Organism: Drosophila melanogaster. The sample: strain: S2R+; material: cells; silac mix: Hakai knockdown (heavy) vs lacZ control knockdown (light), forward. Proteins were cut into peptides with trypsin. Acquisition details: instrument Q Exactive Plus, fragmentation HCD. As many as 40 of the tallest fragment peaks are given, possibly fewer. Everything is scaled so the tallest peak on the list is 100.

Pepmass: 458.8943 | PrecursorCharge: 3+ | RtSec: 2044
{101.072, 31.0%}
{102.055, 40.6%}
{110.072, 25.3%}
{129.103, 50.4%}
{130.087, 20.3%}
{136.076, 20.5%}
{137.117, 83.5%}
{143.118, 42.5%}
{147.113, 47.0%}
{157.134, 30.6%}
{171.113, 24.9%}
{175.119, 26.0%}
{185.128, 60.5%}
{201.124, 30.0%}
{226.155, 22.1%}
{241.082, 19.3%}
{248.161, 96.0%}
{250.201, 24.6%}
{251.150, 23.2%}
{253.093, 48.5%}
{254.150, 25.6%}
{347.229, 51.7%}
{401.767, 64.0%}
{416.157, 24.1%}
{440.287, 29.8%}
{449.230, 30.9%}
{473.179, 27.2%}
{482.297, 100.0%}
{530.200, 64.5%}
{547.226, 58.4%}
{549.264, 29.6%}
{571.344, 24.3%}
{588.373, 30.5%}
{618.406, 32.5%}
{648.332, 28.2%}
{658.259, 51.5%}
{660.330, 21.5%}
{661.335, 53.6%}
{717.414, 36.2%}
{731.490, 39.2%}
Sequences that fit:
* DHYGGQEQLVTK, 99%
Chemical formula: C59H91N17O21; Calculated mass: 1373.6575 Da; Precursor mass error: +2.6 ppm; Explained intensity: 43%; Protein match: RE07815p (Ugt317A1, Q9W228); Observed mass: 1373.661 Da
Assigned peaks:
y1	147.11
y2	248.16
y3	347.23
y5	588.37
y6	717.41
b2	253.09
b3	416.16
b4	473.18
b5	530.20
b6	658.26
y1-H2O	129.10
y1-NH3	130.09
y5-NH3	571.34
immonium Q	101.07
immonium E	102.06
immonium H	110.07
immonium Y	136.08